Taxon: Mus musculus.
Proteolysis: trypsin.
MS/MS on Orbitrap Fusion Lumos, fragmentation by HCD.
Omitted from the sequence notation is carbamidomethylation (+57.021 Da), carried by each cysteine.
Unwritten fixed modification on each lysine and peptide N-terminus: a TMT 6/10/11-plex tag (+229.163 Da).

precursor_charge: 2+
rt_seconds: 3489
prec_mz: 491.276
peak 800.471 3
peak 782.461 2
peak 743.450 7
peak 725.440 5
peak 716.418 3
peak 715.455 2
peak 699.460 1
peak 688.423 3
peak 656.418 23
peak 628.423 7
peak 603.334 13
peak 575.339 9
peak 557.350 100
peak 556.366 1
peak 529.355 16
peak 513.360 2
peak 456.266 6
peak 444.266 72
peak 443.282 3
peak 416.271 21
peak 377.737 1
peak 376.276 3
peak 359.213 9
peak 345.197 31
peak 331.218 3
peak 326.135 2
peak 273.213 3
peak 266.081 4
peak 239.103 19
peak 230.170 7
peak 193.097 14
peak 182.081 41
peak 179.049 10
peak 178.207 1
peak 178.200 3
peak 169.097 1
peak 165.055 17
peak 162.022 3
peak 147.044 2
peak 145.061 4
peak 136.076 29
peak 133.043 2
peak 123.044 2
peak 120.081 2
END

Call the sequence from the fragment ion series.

From precursor m/z 491.276 and charge 2+, the neutral mass comes to 980.537 Da.

y series, read from the C-terminus, starting from water plus a proton (19.018):
y1 182.081: +163.063 = Y
y2 239.103: +57.022 = G
y3 326.135: +87.032 = S
From the last y ion to the intact peptide (MH+): 655.41 = a gap that this step does not resolve

b series from the N-terminal end, starting value H+ (1.007):
b1 345.197: +344.190 = D with the terminal +229.16
b2 444.266: +99.069 = V
b3 557.350: +113.084 = L/I
b4 656.418: +99.068 = V
b5 743.450: +87.032 = S
b6 800.471: +57.021 = G
From the last b ion to the whole peptide (MH+, less water): 163.06 = Y

The sequence assigned to this spectrum is DVLVSGY, and its computed mass is 980.538 Da. Caveat: nothing in these steps tells L from I.

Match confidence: 99%
Ion assignments: 557.350 b3, 444.266 b2, 182.081 y1, 345.197 b1, 136.076 Y immonium, 656.418 b4, 416.271 a2, 239.103 y2, 529.355 a3, 743.450 b5, 230.170 tag ion, 628.423 a4, 725.440 b5-18, 145.061 internal SG, 800.471 b6, 715.455 a5, 782.461 b6-18, 326.135 y3